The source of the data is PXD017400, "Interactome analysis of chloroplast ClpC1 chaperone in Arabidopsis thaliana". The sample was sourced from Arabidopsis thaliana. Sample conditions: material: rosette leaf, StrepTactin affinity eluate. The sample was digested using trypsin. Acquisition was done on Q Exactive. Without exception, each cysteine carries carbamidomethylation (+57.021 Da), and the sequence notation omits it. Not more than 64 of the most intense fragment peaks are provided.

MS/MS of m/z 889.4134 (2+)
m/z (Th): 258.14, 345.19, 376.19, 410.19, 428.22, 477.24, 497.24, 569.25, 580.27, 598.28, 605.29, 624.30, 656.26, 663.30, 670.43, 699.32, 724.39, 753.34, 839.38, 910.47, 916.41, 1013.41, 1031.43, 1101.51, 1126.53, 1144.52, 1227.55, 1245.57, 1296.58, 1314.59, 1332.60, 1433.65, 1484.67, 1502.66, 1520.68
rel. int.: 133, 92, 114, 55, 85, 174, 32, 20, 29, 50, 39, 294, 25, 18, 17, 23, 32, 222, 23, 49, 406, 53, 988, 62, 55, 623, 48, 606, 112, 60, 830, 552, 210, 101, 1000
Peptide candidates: {"SAVSTSTIDYEFTDGGK": 0.99}
Mods: none
Elemental formula: C76H116N18O31
Calculated monoisotopic mass: 1776.8054 Da
Intensity explained: 86%
Bonds covered: 11 of 16
Neutral mass: 1776.812 Da
Labelled peaks: b3 258.14; y4 376.19; b5-H2O 428.22; y5 477.24; y6 624.30; y7 753.34; y8 916.41; y9 1031.43; y10 1144.52; y11-H2O 1227.55; y11 1245.57; y12-H2O 1314.59; y12 1332.60; y13 1433.65; y14-H2O 1502.66; y14 1520.68